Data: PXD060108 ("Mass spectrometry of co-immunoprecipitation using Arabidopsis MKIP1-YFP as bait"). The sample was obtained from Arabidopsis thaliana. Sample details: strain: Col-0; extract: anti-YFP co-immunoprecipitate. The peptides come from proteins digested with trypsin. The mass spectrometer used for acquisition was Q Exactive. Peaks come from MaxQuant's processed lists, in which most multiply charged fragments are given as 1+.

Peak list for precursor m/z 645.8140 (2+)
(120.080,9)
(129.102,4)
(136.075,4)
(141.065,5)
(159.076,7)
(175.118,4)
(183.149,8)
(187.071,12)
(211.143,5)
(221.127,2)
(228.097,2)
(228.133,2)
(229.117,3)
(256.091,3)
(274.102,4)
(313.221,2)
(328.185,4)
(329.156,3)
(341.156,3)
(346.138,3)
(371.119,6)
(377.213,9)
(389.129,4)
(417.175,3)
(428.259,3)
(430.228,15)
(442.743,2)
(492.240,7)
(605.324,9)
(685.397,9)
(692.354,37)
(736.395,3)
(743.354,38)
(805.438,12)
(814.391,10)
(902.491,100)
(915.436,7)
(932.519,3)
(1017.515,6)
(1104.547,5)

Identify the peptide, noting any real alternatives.
1. ADSDPLSLDTTR (99%)

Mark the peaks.
902.49 = y8, 692.35 = y6, 805.44 = y7, 187.07 = b2, 605.32 = y5, 377.21 = y3, 183.15 = PL-CO internal, 492.24 = y4, 159.08 = a2, 371.12 = b4-H2O, 1017.52 = y9, 211.14 = PL internal, 1104.55 = y10, 175.12 = y1, 274.10 = b3, 389.13 = b4, 256.09 = b3-H2O, 229.12 = LD internal, 442.74 = y8-H2O++